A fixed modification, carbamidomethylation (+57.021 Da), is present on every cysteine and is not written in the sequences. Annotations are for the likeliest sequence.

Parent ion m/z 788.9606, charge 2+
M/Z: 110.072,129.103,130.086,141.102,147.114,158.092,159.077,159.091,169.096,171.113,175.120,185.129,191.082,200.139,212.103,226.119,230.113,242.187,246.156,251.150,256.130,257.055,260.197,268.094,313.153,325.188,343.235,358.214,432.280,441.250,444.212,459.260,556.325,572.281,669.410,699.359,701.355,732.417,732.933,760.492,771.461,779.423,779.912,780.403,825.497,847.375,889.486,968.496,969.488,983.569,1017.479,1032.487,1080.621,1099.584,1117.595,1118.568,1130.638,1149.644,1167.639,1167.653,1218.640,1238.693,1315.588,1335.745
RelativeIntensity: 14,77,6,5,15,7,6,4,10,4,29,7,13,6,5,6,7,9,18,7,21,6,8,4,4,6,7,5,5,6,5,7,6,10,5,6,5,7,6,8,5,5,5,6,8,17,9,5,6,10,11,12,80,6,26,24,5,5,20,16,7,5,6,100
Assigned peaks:
| m/z | ion |
|---|---|
| 175.120 | y(1) |
| 556.325 | y(6) |
| 669.410 | y(7) |
| 825.497 | y(9) |
| 983.569 | y(11) |
| 1080.621 | y(12) |
| 1167.653 | y(13) |
| 1238.693 | y(14) |
| 1335.745 | y(15) |
| 732.417 | y(16)++ |
| 242.187 | b(2) |
| 158.092 | y(1)-NH3 |
| 212.103 | internal-GGP |
| 256.130 | internal-PAS |
| 313.153 | internal-ASPG |
Top candidate: LKPASPGTGVIAGGPVR, 99%
Theoretical neutral mass: 1575.9097 Da | Precursor error: -1.9 ppm | Matched intensity: 39% | Bond coverage: 10 of 16 | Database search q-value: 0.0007 | Protein match: Small ribosomal subunit protein uS5 (rpsE, A0ABY3Z435) | Protein positions: 119-135 | Protein's organism: Streptomyces rimosus | Observed mass: 1575.907 Da | Order not shown by the fragments: G7-T8, G9-V10, A12-V16

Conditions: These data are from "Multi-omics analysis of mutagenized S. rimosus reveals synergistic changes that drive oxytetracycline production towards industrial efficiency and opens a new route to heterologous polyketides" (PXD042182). Sample origin: Streptomyces rimosus subsp. rimosus. Sample conditions: material: cells. Digest: trypsin. MS used: Q Exactive HF. The software merged each recognised isotope cluster into one peak at charge 1.